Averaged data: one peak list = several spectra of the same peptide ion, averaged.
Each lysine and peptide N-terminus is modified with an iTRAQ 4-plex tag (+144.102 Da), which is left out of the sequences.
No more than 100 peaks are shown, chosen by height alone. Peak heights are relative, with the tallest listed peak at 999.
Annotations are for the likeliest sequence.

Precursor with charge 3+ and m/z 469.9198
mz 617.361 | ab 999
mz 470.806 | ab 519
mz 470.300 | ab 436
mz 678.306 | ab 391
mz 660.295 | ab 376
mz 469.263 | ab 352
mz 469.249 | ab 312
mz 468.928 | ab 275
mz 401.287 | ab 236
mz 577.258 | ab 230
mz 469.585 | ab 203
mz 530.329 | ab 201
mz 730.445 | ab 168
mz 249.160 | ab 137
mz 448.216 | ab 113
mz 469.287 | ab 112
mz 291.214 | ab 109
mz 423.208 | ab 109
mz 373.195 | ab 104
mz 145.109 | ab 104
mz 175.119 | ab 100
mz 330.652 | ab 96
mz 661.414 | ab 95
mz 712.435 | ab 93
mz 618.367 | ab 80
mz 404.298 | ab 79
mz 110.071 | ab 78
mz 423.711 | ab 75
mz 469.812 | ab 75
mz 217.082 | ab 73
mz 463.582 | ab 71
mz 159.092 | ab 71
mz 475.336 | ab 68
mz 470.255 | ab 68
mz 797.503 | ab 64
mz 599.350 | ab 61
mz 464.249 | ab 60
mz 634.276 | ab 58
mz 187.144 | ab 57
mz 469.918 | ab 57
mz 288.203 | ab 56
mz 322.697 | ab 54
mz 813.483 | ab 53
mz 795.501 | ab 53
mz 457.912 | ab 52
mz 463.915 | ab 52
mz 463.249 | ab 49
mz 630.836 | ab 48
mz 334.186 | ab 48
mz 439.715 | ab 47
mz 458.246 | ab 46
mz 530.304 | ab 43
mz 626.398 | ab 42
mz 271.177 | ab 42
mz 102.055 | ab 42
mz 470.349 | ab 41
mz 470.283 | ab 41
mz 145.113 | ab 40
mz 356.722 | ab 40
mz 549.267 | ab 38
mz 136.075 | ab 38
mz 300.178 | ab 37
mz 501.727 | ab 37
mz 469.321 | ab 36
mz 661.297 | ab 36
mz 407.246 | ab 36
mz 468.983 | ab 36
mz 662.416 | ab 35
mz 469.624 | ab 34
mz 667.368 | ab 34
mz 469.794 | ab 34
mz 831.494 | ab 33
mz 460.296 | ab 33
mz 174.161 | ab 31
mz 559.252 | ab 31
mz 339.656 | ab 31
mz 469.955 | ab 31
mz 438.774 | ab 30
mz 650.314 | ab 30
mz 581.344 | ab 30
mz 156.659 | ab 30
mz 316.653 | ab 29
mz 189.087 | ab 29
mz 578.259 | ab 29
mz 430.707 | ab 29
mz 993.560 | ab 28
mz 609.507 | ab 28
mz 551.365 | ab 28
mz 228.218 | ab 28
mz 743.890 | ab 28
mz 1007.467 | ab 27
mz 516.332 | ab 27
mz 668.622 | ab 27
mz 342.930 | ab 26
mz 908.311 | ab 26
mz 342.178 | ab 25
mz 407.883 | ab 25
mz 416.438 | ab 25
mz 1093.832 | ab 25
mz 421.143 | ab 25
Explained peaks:
617.361  y5
678.306  b5
660.295  b5-H2O
401.287  y3
577.258  b4
530.329  y4
730.445  y6
448.216  b3
145.109  whole tag
175.119  y1
712.435  y6-H2O
618.367  y5 M+1
217.082  int(SE)
470.255  precursor+++ M+1
599.350  y5-H2O
464.249  precursor-NH3+++
469.918  precursor+++
288.203  y2
813.483  y7-H2O
271.177  y2-NH3
102.055  E immonium
356.722  y6-H2O++
549.267  a4
300.178  y5-H2O++
661.297  b5-H2O M+1
407.246  y7-H2O++
831.494  y7
559.252  b4-H2O
650.314  a5
189.087  int(SE-CO)
578.259  b4 M+1
1007.467  b8
Possible peptides:
* SSEETLSEIIR [99%]
Mods: only the fixed ones; Formula: C56[13C]3H102N15[15N]O23; Stretches of unproven order: S1-E3

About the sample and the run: Organism(s): Plasmodium falciparum. Fragmentation used: HCD.